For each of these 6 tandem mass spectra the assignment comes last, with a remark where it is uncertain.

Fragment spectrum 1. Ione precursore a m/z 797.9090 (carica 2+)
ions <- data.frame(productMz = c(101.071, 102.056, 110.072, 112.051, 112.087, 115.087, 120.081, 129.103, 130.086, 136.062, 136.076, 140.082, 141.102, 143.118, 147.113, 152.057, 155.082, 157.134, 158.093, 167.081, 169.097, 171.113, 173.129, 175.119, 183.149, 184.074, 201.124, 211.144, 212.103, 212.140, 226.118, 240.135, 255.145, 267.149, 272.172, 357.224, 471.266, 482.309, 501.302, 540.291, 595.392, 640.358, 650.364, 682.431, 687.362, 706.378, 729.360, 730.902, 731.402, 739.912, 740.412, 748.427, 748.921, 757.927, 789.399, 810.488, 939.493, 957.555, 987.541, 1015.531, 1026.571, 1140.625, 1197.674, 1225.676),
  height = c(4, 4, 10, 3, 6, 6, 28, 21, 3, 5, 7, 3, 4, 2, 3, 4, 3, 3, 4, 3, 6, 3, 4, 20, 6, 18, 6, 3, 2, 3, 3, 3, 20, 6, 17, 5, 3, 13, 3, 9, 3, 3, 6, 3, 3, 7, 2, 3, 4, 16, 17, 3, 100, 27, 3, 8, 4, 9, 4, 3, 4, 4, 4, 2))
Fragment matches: 175.119 -> y1 +R | 272.172 -> y2 +P | 482.309 -> y4 +PI | 595.392 -> y5 +L | 682.431 -> y6 +S | 810.488 -> y8 +GA | 957.555 -> y9 +F | 201.124 -> b2 +LS | 357.224 -> b3 +R | 471.266 -> b4 +N | 158.093 -> y1-NH3 | 255.145 -> y2-NH3 | 1026.571 -> y10-H3PO4 | 1140.625 -> y11-H3PO4 | 540.291 -> b5-H3PO4 | 687.362 -> b6-H3PO4 | 1015.531 -> b10-H3PO4 | 1225.676 -> b12-H3PO4 | 173.129 -> a2 | 748.921 -> p-H3PO4^2 | 789.399 -> p-NH3^2 | 183.149 -> internal LP-CO | 211.144 -> internal LP | 112.087 -> imm(R-NH3) | 120.081 -> imm(F)
Shortlist:
1. LSRNS(+79.97)FGASLPIPR (99%)
Modified residues: phosphorylation on S5 | Molecular formula: C67H112N21O22P | Precursor error: +0.4 ppm | Share of listed intensity explained: 55% | Cleavages seen: 10 of 13 | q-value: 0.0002 | Organism: Neurospora crassa

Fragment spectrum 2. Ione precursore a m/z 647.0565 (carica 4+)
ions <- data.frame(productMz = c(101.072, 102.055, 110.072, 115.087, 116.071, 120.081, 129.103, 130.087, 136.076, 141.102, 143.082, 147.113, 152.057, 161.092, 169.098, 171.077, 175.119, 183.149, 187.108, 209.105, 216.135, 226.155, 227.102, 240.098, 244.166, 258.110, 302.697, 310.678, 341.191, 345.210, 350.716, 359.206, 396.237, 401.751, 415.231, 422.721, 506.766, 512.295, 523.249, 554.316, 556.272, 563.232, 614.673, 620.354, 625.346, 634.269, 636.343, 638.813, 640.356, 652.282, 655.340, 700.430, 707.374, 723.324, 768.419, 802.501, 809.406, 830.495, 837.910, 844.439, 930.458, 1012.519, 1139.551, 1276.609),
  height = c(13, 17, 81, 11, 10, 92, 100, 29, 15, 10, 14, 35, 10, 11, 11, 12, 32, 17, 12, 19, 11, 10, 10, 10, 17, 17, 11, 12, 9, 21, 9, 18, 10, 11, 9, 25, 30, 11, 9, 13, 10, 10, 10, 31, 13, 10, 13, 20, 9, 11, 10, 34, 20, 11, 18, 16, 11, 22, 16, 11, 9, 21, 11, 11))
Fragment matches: 175.119 -> y1 +R | 512.295 -> y4 +SHI | 640.356 -> y5 +Q | 768.419 -> y6 +Q | 1139.551 -> y9 +DQQ | 1276.609 -> y10 +H | 638.813 -> y10^2 | 809.406 -> y14^2 | 837.910 -> y15^2 +G | 652.282 -> b6 | 723.324 -> b7 +A | 396.237 -> b4-H3PO4 | 563.232 -> b5-H2O | 634.269 -> b6-H2O | 625.346 -> b7-H3PO4 | 101.072 -> imm(Q) | 110.072 -> imm(H)
Shortlist:
1. GRS(+79.97)LSAASTGGGQVHDQQQQSHIR (85%)
2. GRSLS(+79.97)AASTGGGQVHDQQQQSHIR (5%)
Modified residues: phosphorylation on S3 | Molecular formula: C100H166N39O40P | Precursor error: +3.0 ppm | Share of listed intensity explained: 25% | Cleavages seen: 10 of 23 | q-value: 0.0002 | Organism: Neurospora crassa

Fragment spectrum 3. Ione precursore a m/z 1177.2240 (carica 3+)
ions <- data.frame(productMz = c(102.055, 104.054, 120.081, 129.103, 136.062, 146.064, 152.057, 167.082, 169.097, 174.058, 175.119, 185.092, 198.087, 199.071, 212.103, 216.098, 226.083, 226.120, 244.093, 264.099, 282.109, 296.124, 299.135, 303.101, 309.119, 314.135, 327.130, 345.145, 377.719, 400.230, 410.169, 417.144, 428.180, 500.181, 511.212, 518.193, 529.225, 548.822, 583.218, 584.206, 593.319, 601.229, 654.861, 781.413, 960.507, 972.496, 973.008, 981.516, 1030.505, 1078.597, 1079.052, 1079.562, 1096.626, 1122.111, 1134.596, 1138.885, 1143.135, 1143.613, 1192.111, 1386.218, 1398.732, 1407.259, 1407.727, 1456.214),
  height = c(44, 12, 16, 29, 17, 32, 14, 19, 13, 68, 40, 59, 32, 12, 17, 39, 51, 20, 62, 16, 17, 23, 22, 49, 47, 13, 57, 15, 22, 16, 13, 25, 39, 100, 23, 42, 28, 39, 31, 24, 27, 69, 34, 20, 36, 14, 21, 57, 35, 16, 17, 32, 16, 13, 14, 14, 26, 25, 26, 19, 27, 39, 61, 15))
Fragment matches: 175.119 -> y1 +R | 400.230 -> y3 +PQ | 377.719 -> y6^2 +PTR | 1096.626 -> y9 +VSR | 548.822 -> y9^2 | 654.861 -> y11^2 +PD | 1030.505 -> y18^2 | 1192.111 -> y21^2 +PLL | 1456.214 -> y26^2 | 174.058 -> b1 +(+42.01)-M | 303.101 -> b2 +E | 417.144 -> b3 +N | 518.193 -> b4 +T | 781.413 -> y14-H3PO4^2 | 981.516 -> y18-H3PO4^2 | 1143.135 -> y21-H3PO4^2 | 500.181 -> b4-H2O | 601.229 -> b5-H2O | 146.064 -> a1 | 296.124 -> internal PSE-H2O | 314.135 -> internal PSE | 428.180 -> internal PSEN | 529.225 -> internal PSENT | 102.055 -> imm(E) | 104.054 -> imm(M)
Shortlist:
1. (+42.01)-MENTTPSENTPLLPTTTPSS(+79.97)PDVSRPTRPQR (65%)
2. (+42.01)-MENTTPSENTPLLPTTTPS(+79.97)SPDVSRPTRPQR (20%)
Organism: Neurospora crassa

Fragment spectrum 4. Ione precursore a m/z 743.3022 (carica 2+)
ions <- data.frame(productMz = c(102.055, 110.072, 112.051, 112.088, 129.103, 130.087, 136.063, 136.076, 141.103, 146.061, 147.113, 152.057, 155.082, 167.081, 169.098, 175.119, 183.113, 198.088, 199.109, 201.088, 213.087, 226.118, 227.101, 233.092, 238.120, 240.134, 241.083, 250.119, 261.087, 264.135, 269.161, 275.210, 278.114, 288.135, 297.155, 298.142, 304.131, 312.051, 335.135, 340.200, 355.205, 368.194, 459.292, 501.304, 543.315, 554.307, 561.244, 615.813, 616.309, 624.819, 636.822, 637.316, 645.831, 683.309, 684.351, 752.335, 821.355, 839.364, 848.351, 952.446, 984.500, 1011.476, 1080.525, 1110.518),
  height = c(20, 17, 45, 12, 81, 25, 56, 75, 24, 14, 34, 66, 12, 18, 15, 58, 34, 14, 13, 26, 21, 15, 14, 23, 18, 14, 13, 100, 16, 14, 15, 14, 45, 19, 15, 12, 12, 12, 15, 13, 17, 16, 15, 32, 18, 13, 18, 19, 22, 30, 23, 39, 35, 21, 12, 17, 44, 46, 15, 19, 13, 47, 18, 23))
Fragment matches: 175.119 -> y1 +R | 683.309 -> y7 | 278.114 -> b2 +NY | 335.135 -> b3 +G | 752.335 -> y8-H3PO4 | 839.364 -> y9-H3PO4 | 952.446 -> y10-H3PO4 | 1110.518 -> y12-H3PO4 | 261.087 -> b2-NH3 | 250.119 -> a2 | 112.088 -> imm(R-NH3) | 136.076 -> imm(Y)
Shortlist:
1. NYGTLSS(+79.97)GGGYSSR (85%)
2. NYGTLS(+79.97)SGGGYSSR (10%)
Modified residues: phosphorylation on S7 | Molecular formula: C58H89N18O26P | Precursor error: -2.3 ppm | Share of listed intensity explained: 27% | Cleavages seen: 4 of 13 | Organism: Neurospora crassa

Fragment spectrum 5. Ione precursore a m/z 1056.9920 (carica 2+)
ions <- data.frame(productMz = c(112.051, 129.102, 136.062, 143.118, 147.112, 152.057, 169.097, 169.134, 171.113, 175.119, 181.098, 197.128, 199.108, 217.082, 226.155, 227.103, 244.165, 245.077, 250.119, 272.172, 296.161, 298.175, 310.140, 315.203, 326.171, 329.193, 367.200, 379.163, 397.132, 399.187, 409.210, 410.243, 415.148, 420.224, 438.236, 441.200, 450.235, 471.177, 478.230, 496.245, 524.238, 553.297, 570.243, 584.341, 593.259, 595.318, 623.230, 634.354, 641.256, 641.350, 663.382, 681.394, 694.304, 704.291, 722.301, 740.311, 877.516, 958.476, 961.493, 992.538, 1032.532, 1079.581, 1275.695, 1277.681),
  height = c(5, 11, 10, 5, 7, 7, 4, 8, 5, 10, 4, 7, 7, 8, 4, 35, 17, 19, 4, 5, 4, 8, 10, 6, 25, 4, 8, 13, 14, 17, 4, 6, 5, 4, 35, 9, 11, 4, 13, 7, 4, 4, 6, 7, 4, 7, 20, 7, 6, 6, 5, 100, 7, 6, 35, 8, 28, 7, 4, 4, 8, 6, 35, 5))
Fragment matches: 147.112 -> y1 +K | 244.165 -> y2 +P | 315.203 -> y3 +A | 584.341 -> y6 +PTA | 681.394 -> y7 +P | 877.516 -> y9 +PV | 992.538 -> y10 +D | 1079.581 -> y11 +S | 1275.695 -> y13 +PV | 245.077 -> b2 +DE | 129.102 -> y1-H2O | 226.155 -> y2-H2O | 298.175 -> y3-NH3 | 663.382 -> y7-H2O | 415.148 -> b4-H3PO4 | 740.311 -> b7-H3PO4 | 217.082 -> a2 | 296.161 -> internal PPT | 326.171 -> internal PEV | 367.200 -> internal PPTA | 399.187 -> internal PVSD | 409.210 -> internal DPVP | 438.236 -> internal PPTAA
Shortlist:
1. DEST(+79.97)PEVPVSDPVPPTAAPK (85%)
2. DES(+79.97)TPEVPVSDPVPPTAAPK (15%)
Modified residues: phosphorylation on T4 | Molecular formula: C89H142N21O36P | Precursor error: +1.4 ppm | Share of listed intensity explained: 52% | Cleavages seen: 10 of 19 | Organism: Neurospora crassa

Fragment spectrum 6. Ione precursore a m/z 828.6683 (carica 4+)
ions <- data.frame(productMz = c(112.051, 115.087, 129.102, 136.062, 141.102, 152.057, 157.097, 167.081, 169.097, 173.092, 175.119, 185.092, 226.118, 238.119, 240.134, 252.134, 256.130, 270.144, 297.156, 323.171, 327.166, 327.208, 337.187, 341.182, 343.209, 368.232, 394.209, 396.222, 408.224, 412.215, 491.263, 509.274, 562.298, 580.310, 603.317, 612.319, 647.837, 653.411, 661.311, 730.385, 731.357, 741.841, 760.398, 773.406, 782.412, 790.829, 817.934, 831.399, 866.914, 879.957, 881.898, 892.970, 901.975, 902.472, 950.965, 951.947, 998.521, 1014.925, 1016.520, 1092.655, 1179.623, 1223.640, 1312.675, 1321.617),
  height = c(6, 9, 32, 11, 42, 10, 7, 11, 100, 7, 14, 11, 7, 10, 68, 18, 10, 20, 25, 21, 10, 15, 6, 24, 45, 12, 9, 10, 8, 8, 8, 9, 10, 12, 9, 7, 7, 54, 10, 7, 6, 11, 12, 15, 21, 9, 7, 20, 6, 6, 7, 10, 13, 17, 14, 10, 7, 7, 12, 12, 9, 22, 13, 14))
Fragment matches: 175.119 -> y1 +R | 343.209 -> y3 +PA | 1321.617 -> y12 | 661.311 -> y12^2 | 831.399 -> y16^2 | 866.914 -> y17^2 +A | 950.965 -> y19^2 +PA | 1016.520 -> b10 | 1312.675 -> b14 | 1223.640 -> y12-H3PO4 | 612.319 -> y12-H3PO4^2 | 782.412 -> y16-H3PO4^2 | 817.934 -> y17-H3PO4^2 | 901.975 -> y19-H3PO4^2 | 998.521 -> b10-H2O | 647.837 -> b14-H2O^2 | 240.134 -> internal PAA | 252.134 -> internal ATP-H2O | 270.144 -> internal ATP | 297.156 -> internal PAAG | 337.187 -> internal PAAP | 341.182 -> internal ATPA | 396.222 -> internal PAAGV | 408.224 -> internal PAAPA | 509.274 -> internal PAAPAT | 902.472 -> y19-H3PO4^2 iso1
Shortlist:
1. VKTEPSTTATPAAGVPAAPATAPAVKDEATS(+79.97)PAR (50%)
2. VKTEPSTTATPAAGVPAAPATAPAVKDEAT(+79.97)SPAR (10%)

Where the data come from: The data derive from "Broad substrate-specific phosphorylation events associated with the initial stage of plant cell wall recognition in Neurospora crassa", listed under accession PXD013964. The material is from Neurospora crassa. Proteins were digested with trypsin. The instrument was Q Exactive.